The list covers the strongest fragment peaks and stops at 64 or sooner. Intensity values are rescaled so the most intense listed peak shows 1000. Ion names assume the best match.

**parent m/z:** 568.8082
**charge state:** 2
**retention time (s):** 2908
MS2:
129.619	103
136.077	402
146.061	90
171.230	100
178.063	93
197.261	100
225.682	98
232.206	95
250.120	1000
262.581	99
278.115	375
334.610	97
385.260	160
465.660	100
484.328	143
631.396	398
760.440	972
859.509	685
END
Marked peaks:
| m/z | ion |
|---|---|
| 136.077 | Y immonium |
| 250.120 | a(2)+ |
| 278.115 | b(2)+ |
| 385.260 | y(3)+ |
| 484.328 | y(4)+ |
| 631.396 | y(5)+ |
| 760.440 | y(6)+ |
| 859.509 | y(7)+ |
Top candidate: NYVEFVPLR (secure)
PTMs: none; Formula: C54H81N13O14; Precursor mass error: -0.7 ppm; Share of listed intensity explained: 81%; Backbone bonds with an ion: 5 of 8; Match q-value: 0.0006; Source protein: H(+)-transporting two-sector ATPase (LOC113496116, A0A7E5VRS4); Residues: 468-476; Organism: Trichoplusia ni; Neutral mass: 1135.602 Da; Order taken from the database: N1-Y2, P7-R9

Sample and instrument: This sample is of Trichoplusia ni origin. Sample conditions: strain: High Five cells; material: purified recombinant human UBR4/KCMF1/CALM1 complex with copurified insect proteins; extract: HisTrap affinity and size-exclusion purification. Peptides were produced with trypsin as the protease. Run on Orbitrap Exploris 480, fragmented with HCD.